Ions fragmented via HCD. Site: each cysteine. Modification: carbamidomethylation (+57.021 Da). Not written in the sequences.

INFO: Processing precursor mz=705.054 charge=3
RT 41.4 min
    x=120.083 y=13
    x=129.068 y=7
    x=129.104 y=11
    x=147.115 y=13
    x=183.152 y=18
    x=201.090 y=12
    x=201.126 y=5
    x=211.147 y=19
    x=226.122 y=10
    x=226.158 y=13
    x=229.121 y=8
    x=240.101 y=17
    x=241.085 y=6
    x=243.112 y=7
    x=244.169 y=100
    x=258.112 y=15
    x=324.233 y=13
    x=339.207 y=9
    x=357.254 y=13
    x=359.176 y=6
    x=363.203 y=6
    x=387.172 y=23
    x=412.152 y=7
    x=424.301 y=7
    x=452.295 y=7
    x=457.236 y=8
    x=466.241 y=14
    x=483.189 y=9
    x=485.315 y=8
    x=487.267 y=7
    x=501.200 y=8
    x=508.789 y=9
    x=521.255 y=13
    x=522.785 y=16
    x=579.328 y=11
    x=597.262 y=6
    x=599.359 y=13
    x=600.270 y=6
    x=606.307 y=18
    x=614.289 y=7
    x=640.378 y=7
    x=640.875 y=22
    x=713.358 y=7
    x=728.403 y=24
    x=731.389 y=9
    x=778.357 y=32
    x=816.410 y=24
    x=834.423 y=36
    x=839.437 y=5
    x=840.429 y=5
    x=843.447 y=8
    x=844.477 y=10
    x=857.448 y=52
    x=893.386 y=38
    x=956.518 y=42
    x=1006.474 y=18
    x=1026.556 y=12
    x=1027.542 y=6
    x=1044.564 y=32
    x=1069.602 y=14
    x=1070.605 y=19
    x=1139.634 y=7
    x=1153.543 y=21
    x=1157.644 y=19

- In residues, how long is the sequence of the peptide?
  It contains 21 residues.

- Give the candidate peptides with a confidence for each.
  EALPAHSGAPLLVEENGAIPK, confident

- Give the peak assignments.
  129.068 (int GA); 129.104 (y1-H2O); 147.115 (y1); 183.152 (int LP-CO); 201.090 (b2); 201.126 (int VE-CO); 211.147 (int LP); 226.122 (int GAP); 226.158 (y2-H2O); 229.121 (int VE); 243.112 (int NGA); 244.169 (y2); 324.233 (int PLL); 339.207 (int GAPL); 357.254 (y3); 457.236 (b10-H2O^2+); 466.241 (b10^2+); 485.315 (y5); 521.255 (int PAHSGA); 522.785 (b11^2+); 579.328 (b12^2+); 599.359 (y6); 640.378 (y12^2+); 728.403 (y7); 816.410 (b9-H2O); 834.423 (b9); 839.437 (y8-H2O); 840.429 (y8-NH3); 843.447 (b17^2+); 857.448 (y8); 956.518 (y9); 1026.556 (b11-H2O); 1044.564 (b11); 1069.602 (y10); 1139.634 (b12-H2O); 1157.644 (b12)

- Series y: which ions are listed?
  y1, y2, y3, y5, y6, y7, y8, y9, y10 and y12.